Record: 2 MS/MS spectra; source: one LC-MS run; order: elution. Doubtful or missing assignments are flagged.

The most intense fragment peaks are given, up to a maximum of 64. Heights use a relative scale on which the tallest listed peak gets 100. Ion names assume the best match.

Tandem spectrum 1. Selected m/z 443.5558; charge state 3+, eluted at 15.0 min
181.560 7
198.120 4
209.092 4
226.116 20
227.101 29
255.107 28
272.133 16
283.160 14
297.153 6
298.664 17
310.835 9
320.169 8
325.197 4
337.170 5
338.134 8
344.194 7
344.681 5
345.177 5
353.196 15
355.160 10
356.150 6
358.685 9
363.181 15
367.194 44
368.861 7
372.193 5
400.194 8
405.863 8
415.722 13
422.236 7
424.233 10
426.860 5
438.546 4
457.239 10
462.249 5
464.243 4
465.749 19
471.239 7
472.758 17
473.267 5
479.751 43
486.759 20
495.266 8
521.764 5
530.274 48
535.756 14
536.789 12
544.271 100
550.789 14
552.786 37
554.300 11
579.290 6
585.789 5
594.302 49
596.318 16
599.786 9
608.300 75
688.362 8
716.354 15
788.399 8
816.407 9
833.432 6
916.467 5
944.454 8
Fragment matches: none made
Best match: no confident match

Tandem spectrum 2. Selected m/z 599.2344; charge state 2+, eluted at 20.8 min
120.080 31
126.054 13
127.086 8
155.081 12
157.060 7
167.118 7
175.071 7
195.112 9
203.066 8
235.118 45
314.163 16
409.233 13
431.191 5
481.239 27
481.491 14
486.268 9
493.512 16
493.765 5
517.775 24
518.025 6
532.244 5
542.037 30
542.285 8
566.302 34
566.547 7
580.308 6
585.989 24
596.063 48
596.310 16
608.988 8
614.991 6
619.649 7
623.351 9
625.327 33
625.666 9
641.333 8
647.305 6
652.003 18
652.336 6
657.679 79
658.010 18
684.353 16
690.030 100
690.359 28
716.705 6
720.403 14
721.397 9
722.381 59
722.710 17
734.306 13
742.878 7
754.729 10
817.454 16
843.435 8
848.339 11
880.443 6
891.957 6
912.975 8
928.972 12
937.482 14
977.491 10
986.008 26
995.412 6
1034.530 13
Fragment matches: Imm-F 120.080, a2 175.071, b2 203.066, y4 431.191, y5 532.244, y7 734.306, y8 848.339, y9 995.412
Best match: SDFNSDTHSST, 90%
Modified residues: none
Formula: C47H68N14O23
Matched intensity: 8%
Residues the ladder does not order: S1-D2, S5-D6, H8-T11

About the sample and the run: The sample was sourced from Homo sapiens. Endogenous (native) tear fluid peptides were profiled to characterise circulating O-glycopeptides and how O-glycan proximity affects proteolytic cleavage. Tear fluid from two individual donors and one pooled sample was analysed label-free without enzymatic digestion. The sample: material: tear fluid; extract: endogenous peptides (10 kDa filtrate). No protease was added before measurement. Instrument: Orbitrap Eclipse; fragmentation: HCD.